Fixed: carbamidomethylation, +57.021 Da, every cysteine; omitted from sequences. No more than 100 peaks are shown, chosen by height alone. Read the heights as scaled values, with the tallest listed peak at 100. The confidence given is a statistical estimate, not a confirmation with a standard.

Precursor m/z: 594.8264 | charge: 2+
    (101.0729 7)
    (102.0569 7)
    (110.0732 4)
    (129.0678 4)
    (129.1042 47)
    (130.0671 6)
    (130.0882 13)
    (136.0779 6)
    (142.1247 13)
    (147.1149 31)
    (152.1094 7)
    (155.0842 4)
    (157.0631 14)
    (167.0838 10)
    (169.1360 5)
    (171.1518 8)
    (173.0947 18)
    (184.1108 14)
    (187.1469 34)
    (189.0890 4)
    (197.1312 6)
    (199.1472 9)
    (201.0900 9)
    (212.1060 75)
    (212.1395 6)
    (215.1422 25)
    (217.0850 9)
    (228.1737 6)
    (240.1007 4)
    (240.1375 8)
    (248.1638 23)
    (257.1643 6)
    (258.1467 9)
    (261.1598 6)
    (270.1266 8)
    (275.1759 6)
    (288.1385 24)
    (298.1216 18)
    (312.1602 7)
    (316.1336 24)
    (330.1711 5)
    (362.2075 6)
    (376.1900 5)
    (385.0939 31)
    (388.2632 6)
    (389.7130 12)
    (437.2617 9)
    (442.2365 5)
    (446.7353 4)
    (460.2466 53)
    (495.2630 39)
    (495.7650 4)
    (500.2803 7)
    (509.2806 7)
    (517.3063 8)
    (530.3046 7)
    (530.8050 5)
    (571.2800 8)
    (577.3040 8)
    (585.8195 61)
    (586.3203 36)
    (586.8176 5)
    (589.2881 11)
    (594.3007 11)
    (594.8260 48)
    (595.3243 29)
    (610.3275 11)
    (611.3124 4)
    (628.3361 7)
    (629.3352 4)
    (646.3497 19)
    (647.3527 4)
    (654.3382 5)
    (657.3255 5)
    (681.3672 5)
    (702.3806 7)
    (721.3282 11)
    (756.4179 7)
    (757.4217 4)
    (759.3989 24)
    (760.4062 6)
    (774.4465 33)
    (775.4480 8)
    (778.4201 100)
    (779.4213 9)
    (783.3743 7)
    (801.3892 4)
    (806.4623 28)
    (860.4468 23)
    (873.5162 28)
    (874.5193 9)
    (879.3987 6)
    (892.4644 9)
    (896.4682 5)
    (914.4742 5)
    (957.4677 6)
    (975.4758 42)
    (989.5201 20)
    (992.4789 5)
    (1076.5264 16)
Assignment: EWVKEELQK
How sure: 99%
Next best: none found
PTMs: none
Chemical formula: C54H85N13O17
Monoisotopic mass: 1187.6186 Da
Error: +16.5 ppm
Share of listed intensity explained: 38%
Bonds covered: 8 of 8
Observed mass: 1187.638 Da
Residues the ladder does not order: none
Fragment assignments:
101.0729	immonium Q
102.0569	a1+
129.1042	y1-H2O+
130.0882	y1-NH3+
147.1149	y1+
257.1643	y2-H2O+
258.1467	y2-NH3+
275.1759	y2+
288.1385	a2+
298.1216	b2-H2O+
316.1336	b2+
388.2632	y3+
437.2617	y7++
500.2803	y4-NH3+
517.3063	y4+
530.3046	y8++
530.8050	y8++ isotope
585.8195	parent-H2O++
586.3203	parent-H2O++ isotope
586.8176	parent-H2O++ 2nd isotope
594.8260	parent++
595.3243	parent++ isotope
628.3361	y5-H2O+
629.3352	y5-H2O+ isotope
646.3497	y5+
647.3527	y5+ isotope
654.3382	b5-H2O+
774.4465	y6+
775.4480	y6+ isotope
783.3743	b6-H2O+
801.3892	b6+
873.5162	y7+
874.5193	y7+ isotope
896.4682	b7-H2O+
914.4742	b7+

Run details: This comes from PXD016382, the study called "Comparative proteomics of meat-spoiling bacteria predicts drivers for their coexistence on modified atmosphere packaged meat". Sample conditions: material: bacterial cells; medium: meat simulation medium; time: exponential growth phase. The enzyme used for digestion was trypsin. Measured on Q Exactive HF-X (HCD).